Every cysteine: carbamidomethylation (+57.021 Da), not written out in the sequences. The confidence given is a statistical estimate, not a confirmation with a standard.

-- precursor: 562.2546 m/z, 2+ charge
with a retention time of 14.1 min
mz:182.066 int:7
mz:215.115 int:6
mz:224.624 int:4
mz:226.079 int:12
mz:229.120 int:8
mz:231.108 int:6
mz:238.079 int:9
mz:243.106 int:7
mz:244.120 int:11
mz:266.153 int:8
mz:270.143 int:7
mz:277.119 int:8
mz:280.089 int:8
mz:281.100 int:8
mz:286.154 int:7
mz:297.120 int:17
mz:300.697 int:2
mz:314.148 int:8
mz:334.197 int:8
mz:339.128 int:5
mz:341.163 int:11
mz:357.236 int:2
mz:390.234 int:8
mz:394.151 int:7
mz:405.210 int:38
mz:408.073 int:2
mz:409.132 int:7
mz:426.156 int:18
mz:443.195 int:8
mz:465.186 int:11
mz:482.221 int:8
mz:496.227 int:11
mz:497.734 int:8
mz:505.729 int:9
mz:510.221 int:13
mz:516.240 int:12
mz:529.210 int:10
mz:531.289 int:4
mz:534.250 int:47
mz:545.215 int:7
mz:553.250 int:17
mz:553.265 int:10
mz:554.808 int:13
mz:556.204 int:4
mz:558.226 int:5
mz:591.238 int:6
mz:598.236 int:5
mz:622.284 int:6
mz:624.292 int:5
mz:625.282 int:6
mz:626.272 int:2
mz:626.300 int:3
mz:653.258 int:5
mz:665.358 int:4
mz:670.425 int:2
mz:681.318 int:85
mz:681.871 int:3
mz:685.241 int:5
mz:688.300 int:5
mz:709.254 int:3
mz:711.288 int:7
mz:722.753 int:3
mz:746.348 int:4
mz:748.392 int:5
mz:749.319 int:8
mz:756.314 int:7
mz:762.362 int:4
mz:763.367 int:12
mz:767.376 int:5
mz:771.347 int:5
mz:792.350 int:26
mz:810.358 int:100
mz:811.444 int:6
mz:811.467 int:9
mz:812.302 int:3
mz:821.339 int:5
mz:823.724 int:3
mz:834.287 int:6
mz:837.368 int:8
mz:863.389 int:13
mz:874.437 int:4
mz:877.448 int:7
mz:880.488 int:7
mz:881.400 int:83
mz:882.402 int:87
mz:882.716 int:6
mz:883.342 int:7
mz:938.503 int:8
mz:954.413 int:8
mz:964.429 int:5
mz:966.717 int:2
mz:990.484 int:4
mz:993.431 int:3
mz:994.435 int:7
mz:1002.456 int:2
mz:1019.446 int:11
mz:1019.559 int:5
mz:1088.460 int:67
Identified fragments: y3 405.210, y4 534.250, y5 681.318, y5^2 341.163, y6 810.358, y7 881.400, b2 243.106, b3 314.148, b4 443.195, y4-H2O 516.240, y6-H2O 792.350, y7-H2O 863.389, y8-H2O^2 496.227, b2-NH3 226.079, b3-NH3 297.120, b4-NH3 426.156, a2 215.115, a3 286.154, precursor-H2O^2 553.250, int(EF) 277.119, y7 iso1 882.402
Candidate sequences:
* NQAEFETER (prob. 99%)
PTMs: none
Formula: C46H70N14O19
Precursor error: +0.4 ppm
Share of listed intensity explained: 54%
Bonds covered: 5 of 8
Species: Flavobacterium johnsoniae
Residues the ladder does not order: N1-Q2, T7-R9

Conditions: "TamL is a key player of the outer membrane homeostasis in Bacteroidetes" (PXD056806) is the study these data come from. Origin (species): Flavobacterium johnsoniae. Sample conditions: medium: CYE medium. Protease used: trypsin. Spectra were acquired on timsTOF Pro.